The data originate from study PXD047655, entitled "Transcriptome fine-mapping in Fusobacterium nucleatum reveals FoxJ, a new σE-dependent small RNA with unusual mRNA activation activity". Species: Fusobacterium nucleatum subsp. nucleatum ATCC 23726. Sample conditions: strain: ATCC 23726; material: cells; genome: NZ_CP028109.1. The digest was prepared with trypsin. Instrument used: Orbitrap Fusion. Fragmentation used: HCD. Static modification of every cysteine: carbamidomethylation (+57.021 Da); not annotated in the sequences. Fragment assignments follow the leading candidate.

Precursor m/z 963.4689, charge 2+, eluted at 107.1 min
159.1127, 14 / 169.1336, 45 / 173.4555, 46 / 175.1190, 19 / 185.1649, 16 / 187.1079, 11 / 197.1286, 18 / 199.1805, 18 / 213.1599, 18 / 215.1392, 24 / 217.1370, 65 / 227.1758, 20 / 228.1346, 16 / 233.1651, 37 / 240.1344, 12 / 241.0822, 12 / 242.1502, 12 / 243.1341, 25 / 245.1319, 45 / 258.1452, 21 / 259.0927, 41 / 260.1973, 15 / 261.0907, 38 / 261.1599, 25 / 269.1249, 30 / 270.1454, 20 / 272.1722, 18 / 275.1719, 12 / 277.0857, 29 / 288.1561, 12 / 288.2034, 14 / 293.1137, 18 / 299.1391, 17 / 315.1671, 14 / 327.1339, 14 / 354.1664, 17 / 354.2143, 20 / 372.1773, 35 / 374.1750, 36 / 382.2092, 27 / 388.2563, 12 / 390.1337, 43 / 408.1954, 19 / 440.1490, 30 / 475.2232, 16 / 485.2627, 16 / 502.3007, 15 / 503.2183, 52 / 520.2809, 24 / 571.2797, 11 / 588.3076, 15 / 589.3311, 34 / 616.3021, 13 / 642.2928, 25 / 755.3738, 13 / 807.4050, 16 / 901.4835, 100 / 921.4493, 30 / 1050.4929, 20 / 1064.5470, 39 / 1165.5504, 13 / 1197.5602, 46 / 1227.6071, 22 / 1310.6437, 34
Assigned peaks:
275.1719,y(2) +QK
388.2563,y(3) +L
502.3007,y(4) +N
589.3311,y(5) +S
807.4050,y(7) +SM
921.4493,y(8) +N
1050.4929,y(9) +E
1197.5602,y(10) +F
1310.6437,y(11) +I
245.1319,b(2) +LM
374.1750,b(3) +E
503.2183,b(4) +E
616.3021,b(5) +I
258.1452,y(2)-NH3
217.1370,a(2)
475.2232,a(4)
588.3076,a(5)
315.1671,int(SNL)
354.1664,int(EEI-H2O)
372.1773,int(EEI)
390.1337,int(MEE)
485.2627,int(EEII)
Top candidate: LMEEIIFENSMSNLQK
Confidence: very strong, 99%
Alternatives: none in contention
Molecular formula: C83H136N20O28S2
Theoretical neutral mass: 1924.9274 Da
Mass error: -2.2 ppm
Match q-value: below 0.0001
From protein: MORN repeat protein (HMPREF0397_2085, D5RFV0)
Position in protein: 256-271
Precursor neutral mass: 1924.923 Da